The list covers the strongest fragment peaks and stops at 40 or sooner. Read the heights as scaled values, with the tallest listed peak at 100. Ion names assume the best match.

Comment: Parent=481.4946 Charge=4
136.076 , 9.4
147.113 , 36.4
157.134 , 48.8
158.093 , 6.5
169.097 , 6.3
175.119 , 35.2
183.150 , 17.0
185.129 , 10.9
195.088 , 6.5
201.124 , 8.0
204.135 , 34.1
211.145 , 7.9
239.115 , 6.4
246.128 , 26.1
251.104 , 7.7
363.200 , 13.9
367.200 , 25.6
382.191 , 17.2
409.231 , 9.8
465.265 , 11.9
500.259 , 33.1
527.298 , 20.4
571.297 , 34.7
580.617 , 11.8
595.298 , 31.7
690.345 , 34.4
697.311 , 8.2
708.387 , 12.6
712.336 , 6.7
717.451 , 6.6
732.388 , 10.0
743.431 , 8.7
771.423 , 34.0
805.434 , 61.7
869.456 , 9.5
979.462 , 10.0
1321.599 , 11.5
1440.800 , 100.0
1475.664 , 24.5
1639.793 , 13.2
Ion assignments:
147.113,y1 +K
732.388,y7
869.456,y8 +H
1639.793,y15
185.129,b2 +AI
201.124,y4-NH3²⁺
157.134,a2
Top candidate: AIVEDRPDGTHANEATVK, 0.90
Mods: none
Elemental formula: C80H131N25O30
Error: -0.0 ppm
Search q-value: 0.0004
From protein: Citramalate synthase (leuA2, A0ABY3YXQ7)
Precursor neutral mass: 1921.949 Da

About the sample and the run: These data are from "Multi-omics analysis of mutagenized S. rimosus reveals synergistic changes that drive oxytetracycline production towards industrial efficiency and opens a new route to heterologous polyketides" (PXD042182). Organism(s): Streptomyces rimosus subsp. rimosus. Recorded for this sample: material: cells. Peptides were produced with trypsin as the protease. Instrument for these spectra: Q Exactive HF. Note that fragments of known charge are reported as if singly charged.